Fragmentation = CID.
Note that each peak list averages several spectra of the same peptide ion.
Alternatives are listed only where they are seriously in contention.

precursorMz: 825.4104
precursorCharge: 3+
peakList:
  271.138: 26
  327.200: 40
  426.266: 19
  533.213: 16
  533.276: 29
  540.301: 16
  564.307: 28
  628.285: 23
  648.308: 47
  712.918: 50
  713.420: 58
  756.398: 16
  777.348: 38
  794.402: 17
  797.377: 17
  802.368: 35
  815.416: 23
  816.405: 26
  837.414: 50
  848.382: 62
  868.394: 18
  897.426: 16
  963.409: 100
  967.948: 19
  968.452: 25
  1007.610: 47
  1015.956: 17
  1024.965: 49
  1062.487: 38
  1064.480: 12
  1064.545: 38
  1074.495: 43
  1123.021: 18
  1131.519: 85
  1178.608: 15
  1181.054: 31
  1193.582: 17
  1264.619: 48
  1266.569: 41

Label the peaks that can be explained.
y4: 533.276
y5 +D: 648.308
y6 +E: 777.348
y7 +A: 848.382
y8 +D: 963.409
y9 +V: 1062.487
y11 +GF: 1266.569
y14++ +HTV: 802.368
y17++ +SIM: 967.948
y18++ +N: 1024.965
y19++ +V: 1074.495
y20++ +N: 1131.519
y21++ +V: 1181.054
b3 +IVN: 327.200
b4 +V: 426.266
b5 +N: 540.301
b14++: 756.398
y18-H2O++: 1015.956
y20-NH3++: 1123.021
y17++ 13C: 968.452

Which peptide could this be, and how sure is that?
  IVNVNSIMHTVGFVDAEDMNLR | almost certain